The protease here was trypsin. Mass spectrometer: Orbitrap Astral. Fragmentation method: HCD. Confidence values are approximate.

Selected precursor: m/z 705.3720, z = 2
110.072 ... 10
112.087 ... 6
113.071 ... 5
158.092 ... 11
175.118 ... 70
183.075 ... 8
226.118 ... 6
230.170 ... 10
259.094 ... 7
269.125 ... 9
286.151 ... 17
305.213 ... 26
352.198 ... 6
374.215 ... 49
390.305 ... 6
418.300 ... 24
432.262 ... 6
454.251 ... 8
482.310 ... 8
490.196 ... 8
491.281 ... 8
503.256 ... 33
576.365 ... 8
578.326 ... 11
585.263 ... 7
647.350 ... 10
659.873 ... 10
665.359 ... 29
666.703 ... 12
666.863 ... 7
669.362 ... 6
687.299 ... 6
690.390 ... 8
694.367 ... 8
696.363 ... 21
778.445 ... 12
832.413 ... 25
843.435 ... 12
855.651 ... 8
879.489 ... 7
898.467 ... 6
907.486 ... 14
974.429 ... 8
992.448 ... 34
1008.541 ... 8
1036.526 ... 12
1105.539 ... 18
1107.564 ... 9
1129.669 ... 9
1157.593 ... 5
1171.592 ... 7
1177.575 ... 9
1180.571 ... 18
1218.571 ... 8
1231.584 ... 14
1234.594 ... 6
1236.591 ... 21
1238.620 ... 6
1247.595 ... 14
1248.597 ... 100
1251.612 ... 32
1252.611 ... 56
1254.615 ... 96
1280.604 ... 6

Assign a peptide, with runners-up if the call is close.
(tmtpro)-LC(cam)SLEEAQR, confident

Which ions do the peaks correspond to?
- y1, 175.118
- y3, 374.215
- y8, 992.448
- y4, 503.256
- b3, 665.359
- cleaved tag, 305.213
- y7, 832.413
- b1, 418.300
- parent-H2O^2, 696.363
- y2-NH3, 286.151
- b5, 907.486
- b6, 1036.526
- b4, 778.445
- y1-NH3, 158.092
- b2, 578.326
- b3-H2O, 647.350
- b7, 1107.564
- y8-H2O, 974.429
- internal C(cam)SLE, 490.196
- a5, 879.489
- a1, 390.305
- Imm-R-NH3, 112.087

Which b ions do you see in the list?
b1, b2, b3, b4, b5, b6 and b7.

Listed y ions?
y1, y3, y4, y7 and y8.

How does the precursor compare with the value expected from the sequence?
m/z (calc) = 705.3725; error = -0.7 ppm.

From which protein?
Caspase-1 (CASP1, P29466), residues 135 to 143.